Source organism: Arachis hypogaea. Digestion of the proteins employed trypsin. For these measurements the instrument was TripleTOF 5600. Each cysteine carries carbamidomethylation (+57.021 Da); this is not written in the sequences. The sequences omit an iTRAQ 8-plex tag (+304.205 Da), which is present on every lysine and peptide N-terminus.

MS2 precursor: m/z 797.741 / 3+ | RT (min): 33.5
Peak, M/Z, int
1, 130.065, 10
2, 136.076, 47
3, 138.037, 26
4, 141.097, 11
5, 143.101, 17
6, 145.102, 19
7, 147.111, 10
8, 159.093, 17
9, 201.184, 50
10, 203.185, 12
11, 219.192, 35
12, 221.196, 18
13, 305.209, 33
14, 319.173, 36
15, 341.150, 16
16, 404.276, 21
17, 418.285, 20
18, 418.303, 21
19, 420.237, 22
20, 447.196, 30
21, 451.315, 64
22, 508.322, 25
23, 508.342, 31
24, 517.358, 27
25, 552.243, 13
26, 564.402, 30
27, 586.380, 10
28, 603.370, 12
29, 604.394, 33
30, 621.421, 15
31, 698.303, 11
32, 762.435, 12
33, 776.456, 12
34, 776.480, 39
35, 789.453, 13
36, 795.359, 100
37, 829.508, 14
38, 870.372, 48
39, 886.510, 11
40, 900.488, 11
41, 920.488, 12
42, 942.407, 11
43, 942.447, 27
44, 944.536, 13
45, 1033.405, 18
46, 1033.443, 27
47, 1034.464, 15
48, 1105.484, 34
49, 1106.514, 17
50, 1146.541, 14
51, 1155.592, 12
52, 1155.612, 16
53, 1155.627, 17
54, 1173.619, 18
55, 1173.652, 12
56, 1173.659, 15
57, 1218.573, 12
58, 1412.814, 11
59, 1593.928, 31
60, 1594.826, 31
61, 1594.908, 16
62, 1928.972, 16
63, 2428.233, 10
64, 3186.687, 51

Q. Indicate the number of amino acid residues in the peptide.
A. Number of residues: 19.

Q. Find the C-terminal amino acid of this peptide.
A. The residue is arginine (R).

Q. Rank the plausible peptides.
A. IVSPGADQTIYFPYTDGSR (confidence 0.99)

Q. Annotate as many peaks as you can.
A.
136.076,immonium Y
319.173,y3
341.150,y6-NH3^2+
418.303,b1
517.358,b2
586.380,b3-H2O
604.394,b3
698.303,y6
795.359,y7
829.508,b6
942.447,y8
944.536,b7
1105.484,y9
1155.627,b9-H2O
1173.652,b9
1218.573,y10

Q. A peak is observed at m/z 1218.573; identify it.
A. m/z 1218.573 is assigned as y10, that is, the last 10 residues (IYFPYTDGSR), charge 1+.

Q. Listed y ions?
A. y3, y6, y7, y8, y9 and y10.

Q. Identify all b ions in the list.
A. b1, b2, b3, b6, b7 and b9.